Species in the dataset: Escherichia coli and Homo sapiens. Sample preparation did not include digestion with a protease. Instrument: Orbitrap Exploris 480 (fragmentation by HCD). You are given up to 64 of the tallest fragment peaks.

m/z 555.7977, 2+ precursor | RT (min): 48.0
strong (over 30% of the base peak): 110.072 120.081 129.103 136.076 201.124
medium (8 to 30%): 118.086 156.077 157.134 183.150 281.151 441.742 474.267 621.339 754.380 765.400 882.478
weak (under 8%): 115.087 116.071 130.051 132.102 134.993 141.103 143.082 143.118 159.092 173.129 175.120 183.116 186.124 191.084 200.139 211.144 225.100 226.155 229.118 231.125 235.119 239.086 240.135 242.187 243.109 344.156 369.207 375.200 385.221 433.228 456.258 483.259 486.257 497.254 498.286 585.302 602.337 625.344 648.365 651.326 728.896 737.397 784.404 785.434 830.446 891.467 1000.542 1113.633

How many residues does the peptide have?
9 amino acid residues.

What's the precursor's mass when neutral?
Mass (neutral) 1109.581 Da, computed as (m/z − 1.00728) × 2.

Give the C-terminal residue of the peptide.
V, that is, valine.

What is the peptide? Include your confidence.
DIKEKLCYV (confidence 99%)

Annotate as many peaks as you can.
{"118.086": "y1", "281.151": "y2", "625.344": "y5", "754.380": "y6", "882.478": "y7", "441.742": "y7²⁺", "498.286": "y8²⁺", "229.118": "b2", "486.257": "b4", "830.446": "b7", "497.254": "b8²⁺", "433.228": "y7-NH3²⁺", "235.119": "b4-NH3²⁺", "201.124": "a2", "136.076": "immonium Y"}

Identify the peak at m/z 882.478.
The peak at m/z 882.478 is y7: the last 7 residues (KEKLCYV), charge 1+.

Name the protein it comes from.
Actin, cytoplasmic 2 (ACTG1, P63261, Homo sapiens), residues 211 to 219 (other genes whose proteins hold it: 10).